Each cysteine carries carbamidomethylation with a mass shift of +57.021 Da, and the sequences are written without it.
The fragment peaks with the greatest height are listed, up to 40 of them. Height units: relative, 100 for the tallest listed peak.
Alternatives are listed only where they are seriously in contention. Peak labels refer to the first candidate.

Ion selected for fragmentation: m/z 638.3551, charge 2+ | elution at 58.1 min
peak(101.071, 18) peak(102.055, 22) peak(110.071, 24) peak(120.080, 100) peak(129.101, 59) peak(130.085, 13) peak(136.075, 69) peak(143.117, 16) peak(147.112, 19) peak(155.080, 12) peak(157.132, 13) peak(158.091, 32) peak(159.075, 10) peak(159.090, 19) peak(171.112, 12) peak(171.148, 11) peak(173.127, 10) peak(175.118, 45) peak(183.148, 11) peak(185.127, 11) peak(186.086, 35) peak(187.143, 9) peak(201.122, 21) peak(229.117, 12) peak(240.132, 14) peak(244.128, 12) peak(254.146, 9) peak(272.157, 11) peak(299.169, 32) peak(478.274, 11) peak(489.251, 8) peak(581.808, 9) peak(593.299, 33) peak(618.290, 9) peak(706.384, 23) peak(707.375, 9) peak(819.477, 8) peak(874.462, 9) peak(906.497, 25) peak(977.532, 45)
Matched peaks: 120.080 F immonium; 157.132 int. AI-CO; 158.091 a_2; 159.075 int. AS; 173.127 int. SI-CO; 175.118 y_1; 185.127 int. AI; 186.086 b_2; 201.122 int. SI; 254.146 int. IAS-H2O; 272.157 int. IAS; 299.169 b_3; 593.299 y_5; 706.384 y_6; 906.497 y_8; 977.532 y_9
Best candidate: NAIASILPSSFR
How sure: 0.99
Molecular formula: C57H94N16O17; Theoretical neutral mass: 1274.6983 Da; Mass error: -2.1 ppm; Taxon: Phaeodactylum tricornutum; Measured neutral mass: 1274.696 Da; Residues the ladder does not order: N1-A2, S5-I6, P8-F11

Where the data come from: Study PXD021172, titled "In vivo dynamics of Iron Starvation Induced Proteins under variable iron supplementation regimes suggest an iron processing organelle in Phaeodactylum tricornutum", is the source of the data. The biological material was derived from Phaeodactylum tricornutum. Experimental condition: material: cells. The enzyme used for digestion was trypsin. Mass spectrometer used: Q Exactive Plus.